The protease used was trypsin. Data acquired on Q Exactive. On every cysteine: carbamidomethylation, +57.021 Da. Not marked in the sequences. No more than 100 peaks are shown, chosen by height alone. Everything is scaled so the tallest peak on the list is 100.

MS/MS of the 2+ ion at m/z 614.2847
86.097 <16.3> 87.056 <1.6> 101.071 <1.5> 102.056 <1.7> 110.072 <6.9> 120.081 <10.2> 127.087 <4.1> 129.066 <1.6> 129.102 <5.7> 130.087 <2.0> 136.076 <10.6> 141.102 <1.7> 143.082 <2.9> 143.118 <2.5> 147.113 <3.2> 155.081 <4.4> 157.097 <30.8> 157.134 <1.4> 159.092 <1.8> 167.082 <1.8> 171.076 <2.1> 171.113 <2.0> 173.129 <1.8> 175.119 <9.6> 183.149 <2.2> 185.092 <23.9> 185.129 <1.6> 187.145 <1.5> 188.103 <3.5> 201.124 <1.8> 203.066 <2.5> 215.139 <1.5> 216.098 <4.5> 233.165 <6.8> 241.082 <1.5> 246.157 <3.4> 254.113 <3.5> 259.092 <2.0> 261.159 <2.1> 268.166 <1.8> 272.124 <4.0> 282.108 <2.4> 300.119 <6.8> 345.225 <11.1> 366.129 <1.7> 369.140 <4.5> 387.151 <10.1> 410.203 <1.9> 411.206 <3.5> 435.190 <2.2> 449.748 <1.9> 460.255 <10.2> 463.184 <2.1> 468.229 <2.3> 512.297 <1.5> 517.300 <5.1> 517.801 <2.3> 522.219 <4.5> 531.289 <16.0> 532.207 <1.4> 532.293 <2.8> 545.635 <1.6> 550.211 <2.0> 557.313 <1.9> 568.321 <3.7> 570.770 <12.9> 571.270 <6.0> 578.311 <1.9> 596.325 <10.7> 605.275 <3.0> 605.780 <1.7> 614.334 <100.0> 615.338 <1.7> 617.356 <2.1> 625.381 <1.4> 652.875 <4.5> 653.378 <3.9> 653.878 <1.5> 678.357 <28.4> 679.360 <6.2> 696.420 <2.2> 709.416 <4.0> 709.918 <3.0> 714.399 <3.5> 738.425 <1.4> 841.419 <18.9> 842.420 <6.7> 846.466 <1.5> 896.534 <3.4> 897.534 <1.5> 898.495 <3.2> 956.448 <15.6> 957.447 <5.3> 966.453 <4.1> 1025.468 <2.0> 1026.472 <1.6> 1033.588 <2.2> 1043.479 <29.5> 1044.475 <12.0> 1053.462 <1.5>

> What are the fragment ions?
175.119  y_1 +R
246.157  y_2 +A
345.225  y_3 +V
460.255  y_4 +D
531.289  y_5 +A
678.357  y_6 +F
841.419  y_7 +Y
956.448  y_8 +D
1043.479  y_9 +S
570.770  y_10++ +P
185.092  b_2 +SP
272.124  b_3 +S
387.151  b_4 +D
550.211  b_5 +Y
1053.462  b_10
1025.468  y_9-H2O
167.082  b_2-H2O
254.113  b_3-H2O
369.140  b_4-H2O
532.207  b_5-H2O
157.097  a_2
522.219  a_5
605.275  parent-H2O++
143.118  internal VA-CO
171.113  internal VA
203.066  internal SD
282.108  internal PSD-H2O
300.119  internal PSD
366.129  internal SDY
463.184  internal PSDY
120.081  immonium F
136.076  immonium Y
532.293  y_5 isotope
571.270  y_10++ isotope
605.780  parent-H2O++ isotope
679.360  y_6 isotope
842.420  y_7 isotope
957.447  y_8 isotope
1026.472  y_9-H2O isotope
1044.475  y_9 isotope

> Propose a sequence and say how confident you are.
SPSDYFADVAR
Posterior probability: 0.99
Lower-ranked matches: -

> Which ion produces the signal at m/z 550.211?
m/z 550.211 represents b_5, namely the first 5 residues (SPSDY), charge 1+.